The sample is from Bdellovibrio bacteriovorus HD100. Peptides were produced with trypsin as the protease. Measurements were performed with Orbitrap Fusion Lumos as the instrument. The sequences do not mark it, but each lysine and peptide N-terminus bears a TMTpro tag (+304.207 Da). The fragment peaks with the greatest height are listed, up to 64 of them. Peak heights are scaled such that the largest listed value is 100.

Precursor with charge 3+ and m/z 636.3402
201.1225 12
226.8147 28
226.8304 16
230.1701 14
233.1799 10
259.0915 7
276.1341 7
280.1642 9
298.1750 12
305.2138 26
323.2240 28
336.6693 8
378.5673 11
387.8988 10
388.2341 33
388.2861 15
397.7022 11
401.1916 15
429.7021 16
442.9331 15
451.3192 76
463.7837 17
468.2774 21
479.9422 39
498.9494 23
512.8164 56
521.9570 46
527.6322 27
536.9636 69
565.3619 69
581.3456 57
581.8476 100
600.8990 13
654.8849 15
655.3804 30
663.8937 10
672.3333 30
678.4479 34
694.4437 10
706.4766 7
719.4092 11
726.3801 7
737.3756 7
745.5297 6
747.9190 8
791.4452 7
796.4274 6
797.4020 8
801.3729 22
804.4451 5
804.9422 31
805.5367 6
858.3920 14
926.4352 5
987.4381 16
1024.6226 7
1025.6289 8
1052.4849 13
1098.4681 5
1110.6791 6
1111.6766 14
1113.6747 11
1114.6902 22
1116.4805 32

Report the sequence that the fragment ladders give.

The precursor ion at m/z 636.3402 carries charge 3+, so its neutral mass is 1905.999 Da.

y series, read from the C-terminus, starting from water plus a proton (19.018):
y1 451.3192: +432.3014 = K(+304.21)
y2 565.3619: +114.0427 = N
y3 678.4479: +113.0860 = L/I
Last y ion to MH+: 1228.56 = residues not identified by this step

b ladder from the N-terminus, baseline proton = 1.007:
b1 468.2774: +467.2701 = Y with the terminal +304.21
b3 672.3333: +204.0559 = maybe C + T, or G + M(+15.99); order not shown
b4 801.3729: +129.0396 = E
b5 858.3920: +57.0191 = G
b6 987.4381: +129.0461 = E
b7 1116.4805: +129.0424 = E

Across the two ladders, b 1116.4805 to the complement of y 678.4479: 113.08 = L/I

Partial sequence: Y<204.0559>EGEELLNK. I and L are not distinguished.

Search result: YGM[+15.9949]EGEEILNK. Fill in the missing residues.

- GM[+15.9949]: calculated 204.057, observed 204.0559
Whole peptide: calculated 1906.000 Da, measured 1905.999.

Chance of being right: 0.99
Marked peaks: 451.3192 y1, 565.3619 y2, 678.4479 y3, 468.2774 b1, 672.3333 b3, 801.3729 b4, 858.3920 b5, 987.4381 b6, 1116.4805 b7, 737.3756 b4-CH4SO, 1052.4849 b7-CH4SO, 1098.4681 b7-H2O, 305.2138 tag ion